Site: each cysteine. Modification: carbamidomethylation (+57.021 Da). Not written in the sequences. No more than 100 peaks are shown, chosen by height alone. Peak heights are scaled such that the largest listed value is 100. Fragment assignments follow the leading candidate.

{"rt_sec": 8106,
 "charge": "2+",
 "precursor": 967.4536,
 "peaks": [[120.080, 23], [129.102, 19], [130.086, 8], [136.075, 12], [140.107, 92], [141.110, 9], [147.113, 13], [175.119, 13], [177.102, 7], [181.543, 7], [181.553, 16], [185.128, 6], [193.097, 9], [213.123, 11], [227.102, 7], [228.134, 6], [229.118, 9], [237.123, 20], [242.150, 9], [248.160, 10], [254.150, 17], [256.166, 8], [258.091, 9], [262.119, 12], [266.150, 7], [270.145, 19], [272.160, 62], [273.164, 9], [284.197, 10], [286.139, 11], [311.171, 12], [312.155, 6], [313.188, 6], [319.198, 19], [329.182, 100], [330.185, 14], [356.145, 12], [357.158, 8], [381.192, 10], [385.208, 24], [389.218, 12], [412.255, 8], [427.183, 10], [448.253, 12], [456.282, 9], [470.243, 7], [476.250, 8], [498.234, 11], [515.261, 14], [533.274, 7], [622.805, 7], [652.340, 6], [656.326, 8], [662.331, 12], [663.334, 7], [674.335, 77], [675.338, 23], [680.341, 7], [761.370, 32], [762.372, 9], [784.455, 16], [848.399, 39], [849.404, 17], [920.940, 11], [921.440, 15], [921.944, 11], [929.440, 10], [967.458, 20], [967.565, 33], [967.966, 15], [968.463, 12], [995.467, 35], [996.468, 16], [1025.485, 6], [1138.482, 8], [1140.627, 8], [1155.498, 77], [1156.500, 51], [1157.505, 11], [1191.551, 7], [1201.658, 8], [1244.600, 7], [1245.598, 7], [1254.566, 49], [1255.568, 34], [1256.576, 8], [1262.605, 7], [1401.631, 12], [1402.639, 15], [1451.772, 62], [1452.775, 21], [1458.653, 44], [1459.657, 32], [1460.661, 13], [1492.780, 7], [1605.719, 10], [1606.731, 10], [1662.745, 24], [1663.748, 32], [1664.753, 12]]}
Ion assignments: 120.080 (F immonium); 129.102 (y1-H2O); 130.086 (y1-NH3); 147.113 (y1); 227.102 (int PE); 242.150 (int K[Propionyl]G); 248.160 (y2); 254.150 (b2-H2O); 262.119 (int GFG); 272.160 (b2); 273.164 (b2 M+1); 311.171 (b3-H2O); 312.155 (b3-NH3); 319.198 (y3); 329.182 (b3); 330.185 (b3 M+1); 356.145 (int PEE); 389.218 (int K[Propionyl]GF); 427.183 (int PEEA); 448.253 (a4); 476.250 (b4); 498.234 (y9 2+); 515.261 (b5-H2O); 533.274 (b5); 656.326 (y6-H2O); 662.331 (b6-H2O); 663.334 (b6-H2O M+1); 674.335 (y6); 675.338 (y6 M+1); 680.341 (b6); 761.370 (y7); 762.372 (y7 M+1); 848.399 (y8); 849.404 (y8 M+1); 967.458 (p 2+); 967.966 (p 2+ M+1); 968.463 (p 2+ M+2); 995.467 (y9); 996.468 (y9 M+1); 1155.498 (y10); 1156.500 (y10 M+1); 1157.505 (y10 M+2); 1254.566 (y11); 1255.568 (y11 M+1); 1256.576 (y11 M+2); 1401.631 (y12); 1402.639 (y12 M+1); 1458.653 (y13); 1459.657 (y13 M+1); 1460.661 (y13 M+2); 1605.719 (y14); 1606.731 (y14 M+1); 1662.745 (y15); 1663.748 (y15 M+1); 1664.753 (y15 M+2)
Likeliest peptide: SK[Propionyl]GFGFVCFSSPEEATK
Probability: 0.90
PTMs: propionylation on K2
Monoisotopic mass: 1932.8928 Da
Explained intensity: 66%

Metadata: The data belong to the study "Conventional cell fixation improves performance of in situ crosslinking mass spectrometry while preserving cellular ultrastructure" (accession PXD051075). Species listed for the study: Escherichia coli and Homo sapiens. Live, formaldehyde-fixed or fixed+permeabilized A549 cells labeled with 1 mM NHS ester for 30 min, Tris-quenched, formaldehyde reversed by boiling, SP3 cleanup, trypsin digest, C18 ZipTip; nanoLC C18 50 cm, Orbitrap Eclipse DDA stepped HCD. Enzyme used for proteolysis: trypsin. Run on Orbitrap Eclipse, fragmented with HCD.